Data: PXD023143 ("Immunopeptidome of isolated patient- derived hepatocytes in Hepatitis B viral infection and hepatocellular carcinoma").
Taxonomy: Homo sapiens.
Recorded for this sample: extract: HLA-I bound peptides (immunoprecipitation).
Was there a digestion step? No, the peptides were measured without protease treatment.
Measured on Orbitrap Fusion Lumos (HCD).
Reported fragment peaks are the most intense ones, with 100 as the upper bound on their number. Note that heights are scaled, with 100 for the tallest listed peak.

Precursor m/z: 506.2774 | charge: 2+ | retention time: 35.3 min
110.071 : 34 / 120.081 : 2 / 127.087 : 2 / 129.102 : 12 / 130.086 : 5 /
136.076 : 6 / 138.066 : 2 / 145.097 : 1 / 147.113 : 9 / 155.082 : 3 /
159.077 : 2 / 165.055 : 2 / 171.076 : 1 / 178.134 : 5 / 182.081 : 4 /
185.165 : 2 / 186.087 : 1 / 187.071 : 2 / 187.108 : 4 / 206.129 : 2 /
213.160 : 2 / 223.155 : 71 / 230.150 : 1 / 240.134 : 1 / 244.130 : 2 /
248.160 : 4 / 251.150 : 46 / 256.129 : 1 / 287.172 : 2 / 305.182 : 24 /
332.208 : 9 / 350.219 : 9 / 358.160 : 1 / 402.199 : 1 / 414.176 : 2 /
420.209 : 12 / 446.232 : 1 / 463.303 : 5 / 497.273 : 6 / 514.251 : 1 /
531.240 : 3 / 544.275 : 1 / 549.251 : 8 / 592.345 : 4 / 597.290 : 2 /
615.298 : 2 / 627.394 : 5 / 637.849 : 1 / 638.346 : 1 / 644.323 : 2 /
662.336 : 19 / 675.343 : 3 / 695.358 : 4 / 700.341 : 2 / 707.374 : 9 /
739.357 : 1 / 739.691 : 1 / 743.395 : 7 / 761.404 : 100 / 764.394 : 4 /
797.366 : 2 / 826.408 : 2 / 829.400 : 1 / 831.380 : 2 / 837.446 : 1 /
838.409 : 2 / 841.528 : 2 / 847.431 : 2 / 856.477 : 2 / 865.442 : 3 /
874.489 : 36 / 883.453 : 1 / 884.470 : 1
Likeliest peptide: HIVLEDGTK - 0.99
PTMs: none
Chemical formula: C44H74N12O15
Bonds covered: 8 of 8
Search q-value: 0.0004
Protein: Carbamoyl-phosphate synthase [ammonia], mitochondrial (CPS1, P31327)
Location: 47-55
Organism: Homo sapiens
Order not shown by the fragments: none
Explained peaks:
761.404  y7
223.155  a2
251.150  b2
874.489  y8
110.071  immonium H
305.182  y3
662.336  y6
420.209  y4
129.102  y1-H2O
147.113  y1
707.374  b6
350.219  b3
332.208  b3-H2O
549.251  y5
743.395  y7-H2O
497.273  precursor-H2O++
130.086  y1-NH3
463.303  b4
592.345  b5
764.394  b7
248.160  y2
865.442  b8
531.240  y5-H2O
213.160  internal-IV
856.477  y8-H2O
159.077  internal-GT
185.165  internal-IV-CO
847.431  b8-H2O
644.323  y6-H2O
287.172  y3-H2O
358.160  internal-LED
230.150  y2-H2O
837.446  a8
402.199  y4-H2O